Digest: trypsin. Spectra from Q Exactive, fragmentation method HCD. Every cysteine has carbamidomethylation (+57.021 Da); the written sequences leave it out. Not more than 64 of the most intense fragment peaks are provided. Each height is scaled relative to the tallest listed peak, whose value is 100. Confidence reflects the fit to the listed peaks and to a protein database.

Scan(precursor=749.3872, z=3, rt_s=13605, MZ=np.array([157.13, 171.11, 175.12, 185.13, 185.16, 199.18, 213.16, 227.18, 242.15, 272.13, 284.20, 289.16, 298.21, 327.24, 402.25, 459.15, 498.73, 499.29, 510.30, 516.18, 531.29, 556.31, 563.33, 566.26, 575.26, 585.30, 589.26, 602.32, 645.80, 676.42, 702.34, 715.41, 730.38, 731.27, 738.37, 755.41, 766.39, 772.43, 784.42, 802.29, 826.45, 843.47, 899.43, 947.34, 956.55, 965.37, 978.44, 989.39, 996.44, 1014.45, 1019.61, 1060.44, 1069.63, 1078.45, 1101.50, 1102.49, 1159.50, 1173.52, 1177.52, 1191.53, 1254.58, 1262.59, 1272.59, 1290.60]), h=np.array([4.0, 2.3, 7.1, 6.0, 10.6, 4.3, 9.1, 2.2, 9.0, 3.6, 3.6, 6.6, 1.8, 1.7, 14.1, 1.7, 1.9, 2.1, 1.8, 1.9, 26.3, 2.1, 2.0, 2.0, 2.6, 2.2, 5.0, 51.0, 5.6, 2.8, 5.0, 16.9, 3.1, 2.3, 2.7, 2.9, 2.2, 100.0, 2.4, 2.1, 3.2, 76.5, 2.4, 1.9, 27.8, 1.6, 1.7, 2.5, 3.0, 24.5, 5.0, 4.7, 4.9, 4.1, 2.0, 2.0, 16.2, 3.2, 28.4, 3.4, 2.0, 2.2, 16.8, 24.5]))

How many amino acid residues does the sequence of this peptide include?
Residue count: 22.

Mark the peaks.
y1 175.12, y2 289.16, y3 402.25, y4 531.29, y5 602.32, y6 715.41, y7 772.43, y8 843.47, y9 956.55, y10 1069.63, b2 213.16, b3 284.20, b6 499.29, b7 556.31, b10 899.43, b11 1014.45, b12 1177.52, b13 1290.60, y2-NH3 272.13, y5-NH3 585.30, y7-NH3 755.41, y8-NH3 826.45, b9-H2O 766.39, b11-H2O 996.44, b12-H2O 1159.50, b13-H2O 1272.59, a2 185.16, int IA-CO 157.13, int VA 171.11, int IA 185.13, int LI-CO 199.18, int LI 227.18, int IAG 242.15, int LIA 298.21, int PMDD 459.15

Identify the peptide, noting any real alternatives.
- LVAGGTGPMDDYLIAGLAEINR (prob. 99%)

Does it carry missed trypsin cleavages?
None were missed.